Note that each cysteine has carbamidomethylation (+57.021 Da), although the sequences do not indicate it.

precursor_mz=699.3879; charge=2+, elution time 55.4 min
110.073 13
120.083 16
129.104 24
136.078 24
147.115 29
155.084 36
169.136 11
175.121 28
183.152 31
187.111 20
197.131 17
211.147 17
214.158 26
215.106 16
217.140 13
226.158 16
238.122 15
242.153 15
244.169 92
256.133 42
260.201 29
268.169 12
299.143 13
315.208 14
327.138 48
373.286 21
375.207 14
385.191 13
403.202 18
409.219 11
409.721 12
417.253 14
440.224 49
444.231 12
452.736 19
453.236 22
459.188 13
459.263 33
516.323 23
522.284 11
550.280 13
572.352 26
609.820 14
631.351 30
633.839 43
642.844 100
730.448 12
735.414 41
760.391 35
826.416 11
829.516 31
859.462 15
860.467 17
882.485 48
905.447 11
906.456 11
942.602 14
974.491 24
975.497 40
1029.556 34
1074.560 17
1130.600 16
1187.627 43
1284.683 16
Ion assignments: {"y1 +K": 147.115, "y2 +P": 244.169, "y3 +A": 315.208, "y5 +GS": 459.263, "y6 +I": 572.352, "y7 +Y": 735.414, "y8 +F": 882.485, "y9 +F": 1029.556, "y10 +T": 1130.600, "y11 +G": 1187.627, "y12 +P": 1284.683, "y12²⁺": 642.844, "b2 +IP": 211.147, "b3 +G": 268.169, "y1-H2O": 129.104, "y2-H2O": 226.158, "y12-H2O²⁺": 633.839, "a2": 183.152, "internal PGT-H2O": 238.122, "internal PGT": 256.133, "internal PGTF": 403.202, "imm(F)": 120.083, "imm(Y)": 136.078}
Sequence: IPGTFFYIGSAPK [99%]
Error: +15.8 ppm | Share of listed intensity explained: 48% | Bond coverage: 11 of 12 | Protein: Amidohydrolase (CKN69_03310, A0A5F0MHC0) | Residues: 340-352 | Organism: Carnobacterium divergens | Measured neutral mass: 1396.761 Da | Stretches of unproven order: G9-S10

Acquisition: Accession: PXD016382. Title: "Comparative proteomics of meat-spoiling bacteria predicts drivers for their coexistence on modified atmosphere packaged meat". Sample conditions: material: bacterial cells; medium: meat simulation medium; time: exponential growth phase. Digested with trypsin. These are HCD spectra acquired on Q Exactive HF-X.